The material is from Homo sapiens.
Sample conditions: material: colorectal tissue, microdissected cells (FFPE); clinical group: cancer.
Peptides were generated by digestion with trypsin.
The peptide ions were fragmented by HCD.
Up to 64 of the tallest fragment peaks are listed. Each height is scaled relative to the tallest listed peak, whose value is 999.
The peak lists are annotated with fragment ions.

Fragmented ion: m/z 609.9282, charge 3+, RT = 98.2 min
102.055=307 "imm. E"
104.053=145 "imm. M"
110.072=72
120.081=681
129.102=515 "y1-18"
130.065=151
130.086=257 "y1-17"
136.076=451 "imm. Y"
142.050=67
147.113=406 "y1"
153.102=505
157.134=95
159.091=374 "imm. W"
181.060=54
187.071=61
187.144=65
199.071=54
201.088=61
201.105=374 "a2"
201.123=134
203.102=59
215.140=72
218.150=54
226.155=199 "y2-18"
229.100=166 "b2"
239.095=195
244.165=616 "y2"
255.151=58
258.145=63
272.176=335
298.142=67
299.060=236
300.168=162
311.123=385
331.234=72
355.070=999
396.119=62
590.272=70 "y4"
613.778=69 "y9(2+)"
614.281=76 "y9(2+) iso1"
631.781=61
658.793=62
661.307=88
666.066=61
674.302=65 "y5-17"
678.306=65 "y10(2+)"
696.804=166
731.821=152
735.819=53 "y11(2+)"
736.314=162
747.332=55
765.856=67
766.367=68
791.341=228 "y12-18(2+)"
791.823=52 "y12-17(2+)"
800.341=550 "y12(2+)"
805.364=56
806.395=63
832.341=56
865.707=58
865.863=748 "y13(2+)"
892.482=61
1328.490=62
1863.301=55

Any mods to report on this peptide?
Yes, the peptide is modified: carbamidomethylation on C11.

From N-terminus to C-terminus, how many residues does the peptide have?
The peptide is 14 residues long.

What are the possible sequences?
1) PMEDEDRYTTC[Carbamidomethyl]WPK, probability 0.99